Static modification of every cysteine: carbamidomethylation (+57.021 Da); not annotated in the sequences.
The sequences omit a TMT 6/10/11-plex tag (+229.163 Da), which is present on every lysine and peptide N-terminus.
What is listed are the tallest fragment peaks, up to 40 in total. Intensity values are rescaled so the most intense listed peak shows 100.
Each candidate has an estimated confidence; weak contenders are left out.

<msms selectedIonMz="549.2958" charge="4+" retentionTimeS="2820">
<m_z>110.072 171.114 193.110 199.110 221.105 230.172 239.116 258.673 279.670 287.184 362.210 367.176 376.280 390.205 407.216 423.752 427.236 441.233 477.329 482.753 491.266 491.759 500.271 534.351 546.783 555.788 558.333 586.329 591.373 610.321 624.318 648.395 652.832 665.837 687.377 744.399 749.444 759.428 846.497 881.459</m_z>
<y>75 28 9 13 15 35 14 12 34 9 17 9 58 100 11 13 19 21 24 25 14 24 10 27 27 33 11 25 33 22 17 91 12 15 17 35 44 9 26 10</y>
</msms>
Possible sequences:
1. CPVTGHTQHTPTGGGTK, 0.99
Modifications: only the fixed ones
Monoisotopic mass: 2193.1366 Da
Explained intensity: 87%
Marked peaks:
* 376.280 = y1 +K
* 477.329 = y2 +T
* 534.351 = y3 +G
* 591.373 = y4 +G
* 648.395 = y5 +G
* 749.444 = y6 +T
* 846.497 = y7 +P
* 423.752 = y7 2+
* 362.210 = y9 3+ +HT
* 390.205 = b1 +C
* 586.329 = b3 +PV
* 687.377 = b4 +T
* 744.399 = b5 +G
* 881.459 = b6 +H
* 441.233 = b6 2+
* 491.759 = b7 2+ +T
* 555.788 = b8 2+ +Q
* 624.318 = b9 2+ +H
* 258.673 = y3-H2O 2+
* 287.184 = y4-H2O 2+
* 482.753 = b7-H2O 2+
* 546.783 = b8-H2O 2+
* 665.837 = b10-H2O 2+
* 558.333 = a3
* 171.114 = int. TP-CO
* 199.110 = int. TP
* 221.105 = int. HT-H2O
* 239.116 = int. HT
* 367.176 = int. HTQ
* 110.072 = imm H
* 230.172 = whole tag

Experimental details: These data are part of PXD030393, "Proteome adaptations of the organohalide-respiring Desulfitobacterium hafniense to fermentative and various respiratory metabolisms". organism=Desulfitobacterium hafniense DCB-2. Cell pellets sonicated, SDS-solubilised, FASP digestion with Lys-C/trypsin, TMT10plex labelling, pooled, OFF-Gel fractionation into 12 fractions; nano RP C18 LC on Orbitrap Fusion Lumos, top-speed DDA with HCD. Recorded for this sample: strain: DCB-2; material: cells; extract: OFF-Gel peptide fraction; fraction: 12. Protease for the digest: trypsin. The peptide ions were fragmented by HCD; the mass spectrometer was Orbitrap Fusion Lumos.